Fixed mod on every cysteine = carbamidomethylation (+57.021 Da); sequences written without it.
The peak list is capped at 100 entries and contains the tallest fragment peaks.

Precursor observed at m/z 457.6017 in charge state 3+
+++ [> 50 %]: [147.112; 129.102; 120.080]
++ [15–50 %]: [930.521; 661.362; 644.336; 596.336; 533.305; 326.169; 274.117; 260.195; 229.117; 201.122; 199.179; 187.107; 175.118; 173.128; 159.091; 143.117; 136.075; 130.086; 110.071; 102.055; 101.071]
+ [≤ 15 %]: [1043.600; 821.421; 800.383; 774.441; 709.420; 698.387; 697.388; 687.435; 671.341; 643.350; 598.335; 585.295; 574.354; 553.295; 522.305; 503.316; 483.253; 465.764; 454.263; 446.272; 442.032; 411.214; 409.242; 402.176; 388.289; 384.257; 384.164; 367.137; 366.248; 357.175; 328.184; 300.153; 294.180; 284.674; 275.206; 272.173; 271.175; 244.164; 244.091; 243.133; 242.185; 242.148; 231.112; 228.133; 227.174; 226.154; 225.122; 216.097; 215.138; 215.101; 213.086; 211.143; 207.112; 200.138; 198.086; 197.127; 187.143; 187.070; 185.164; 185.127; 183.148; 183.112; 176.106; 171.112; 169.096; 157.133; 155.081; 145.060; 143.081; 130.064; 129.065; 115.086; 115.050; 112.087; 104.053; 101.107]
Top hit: VDLLGGELADIKK
ID confidence: 0.99
Mods: none | Precursor error: +1.2 ppm | Order not shown by the fragments: V1-D2, G5-E7
Matched peaks: 101.11 is imm K; 102.06 is imm E; 129.10 is y1-H2O; 130.09 is y1-NH3; 147.11 is y1; 187.11 is a2; 215.10 is b2; 275.21 is y2; 328.18 is b3; 388.29 is y3; 465.76 is y9^2; 503.32 is y4; 522.31 is y10^2; 574.35 is y5; 687.44 is y6; 930.52 is y9; 1043.60 is y10

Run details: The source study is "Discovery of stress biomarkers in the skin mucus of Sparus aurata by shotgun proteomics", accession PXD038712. This sample is of Sparus aurata origin. Conditions of this sample: material: skin mucus; treatment: hypoxia. The digesting enzyme was trypsin. The experiment used Q Exactive as its mass spectrometer.